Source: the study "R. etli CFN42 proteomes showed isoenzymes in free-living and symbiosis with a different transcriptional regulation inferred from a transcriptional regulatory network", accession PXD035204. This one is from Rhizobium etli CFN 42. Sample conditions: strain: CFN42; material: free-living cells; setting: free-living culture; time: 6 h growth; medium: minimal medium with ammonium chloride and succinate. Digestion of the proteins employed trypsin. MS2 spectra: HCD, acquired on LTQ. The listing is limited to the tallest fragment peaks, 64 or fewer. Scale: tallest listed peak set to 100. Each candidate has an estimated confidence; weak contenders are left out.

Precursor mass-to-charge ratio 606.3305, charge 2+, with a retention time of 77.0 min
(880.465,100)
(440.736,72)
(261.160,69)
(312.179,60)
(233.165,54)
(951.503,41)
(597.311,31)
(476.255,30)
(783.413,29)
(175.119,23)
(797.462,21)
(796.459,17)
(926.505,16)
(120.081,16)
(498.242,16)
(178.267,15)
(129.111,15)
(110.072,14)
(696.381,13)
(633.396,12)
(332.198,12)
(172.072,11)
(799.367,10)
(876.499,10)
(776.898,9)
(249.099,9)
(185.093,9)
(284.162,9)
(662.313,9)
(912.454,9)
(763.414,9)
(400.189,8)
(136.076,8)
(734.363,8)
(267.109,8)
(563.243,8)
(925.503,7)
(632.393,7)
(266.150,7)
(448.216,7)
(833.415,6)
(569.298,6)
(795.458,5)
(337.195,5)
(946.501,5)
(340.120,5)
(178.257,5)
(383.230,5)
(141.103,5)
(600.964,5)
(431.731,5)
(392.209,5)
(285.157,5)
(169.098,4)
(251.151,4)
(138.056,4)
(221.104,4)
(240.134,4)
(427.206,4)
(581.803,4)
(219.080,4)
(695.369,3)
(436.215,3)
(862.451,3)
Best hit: FLAPSVVADHR
Assignment confidence: high, 99%
Modified residues: none
Formula: C55H86N16O15
Precursor mass error: +0.5 ppm
Intensity explained: 68%
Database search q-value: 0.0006
Protein: Probable glyoxalase protein (RHE_CH01330, Q2KAK1)
Neutral mass: 1210.646 Da
Order not fixed by the main ion series: F1-L2
Annotation: {"imm. H": 110.072, "imm. F": 120.081, "internal AP-CO": 141.103, "internal AP": 169.098, "y1": 175.119, "internal PS": 185.093, "a2": 233.165, "b2": 261.160, "internal PSV-H2O": 266.150, "internal PSV": 284.162, "y2": 312.179, "b3": 332.198, "internal PSVV": 383.230, "y7 2+": 392.209, "y3": 427.206, "y8-H2O 2+": 431.731, "y8 2+": 440.736, "y9 2+": 476.255, "y4": 498.242, "internal PSVVAD": 569.298, "y5": 597.311, "y6": 696.381, "y7": 783.413, "y8-H2O": 862.451, "y8": 880.465, "y9": 951.503}